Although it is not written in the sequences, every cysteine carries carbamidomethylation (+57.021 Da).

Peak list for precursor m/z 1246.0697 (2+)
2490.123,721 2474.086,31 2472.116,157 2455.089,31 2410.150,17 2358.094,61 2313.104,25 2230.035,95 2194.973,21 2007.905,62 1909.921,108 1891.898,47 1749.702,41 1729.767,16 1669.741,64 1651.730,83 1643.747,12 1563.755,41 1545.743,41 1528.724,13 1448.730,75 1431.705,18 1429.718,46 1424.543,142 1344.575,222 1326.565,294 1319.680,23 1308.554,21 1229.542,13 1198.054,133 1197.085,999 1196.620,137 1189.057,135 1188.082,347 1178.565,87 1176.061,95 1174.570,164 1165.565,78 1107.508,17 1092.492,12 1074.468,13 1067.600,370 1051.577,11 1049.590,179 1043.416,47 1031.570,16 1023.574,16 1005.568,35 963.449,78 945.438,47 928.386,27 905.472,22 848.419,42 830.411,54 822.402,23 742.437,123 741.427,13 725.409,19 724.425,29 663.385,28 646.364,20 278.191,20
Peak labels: y2 (278.191), b6 (646.364), y6-H2O (724.425), y6-NH3 (725.409), y6 (742.437), b8-H3PO4 (830.411), b8 (928.386), b9-H3PO4 (945.438), b9 (1043.416), y9-H2O (1049.590), y9 (1067.600), p-H3PO4 2+ (1197.085), y11 (1319.680), b12-H3PO4 (1326.565), b12 (1424.543), y12-NH3 (1431.705), y12 (1448.730), y13-H2O (1545.743), y13 (1563.755), b15-H3PO4 (1651.730), b15 (1749.702), y16-H3PO4 (1909.921), y16 (2007.905)
Likeliest peptide: SLAPDR(+6.02)S(+79.97)DDEHDPLDNTSR(+6.02)PR(+6.02)
Chance of being right: 0.90
PTMs: a heavy SILAC label on R6, phosphorylation on S7, a heavy SILAC label on R19 and a heavy SILAC label on R21
Error: -0.9 ppm
Explained intensity: 48%
Order taken from the database: S1-D5, S7-D8, H11-D12, P13-D15, N16-R19, P20-R21

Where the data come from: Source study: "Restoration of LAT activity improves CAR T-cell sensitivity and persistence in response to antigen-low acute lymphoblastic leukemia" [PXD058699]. The sample comes from Homo sapiens. Proteolysis: trypsin. The experiment used Q Exactive HF-X as its mass spectrometer. These are deconvoluted peaks, so an ion of higher charge, the precursor included, can appear at its 1+ m/z.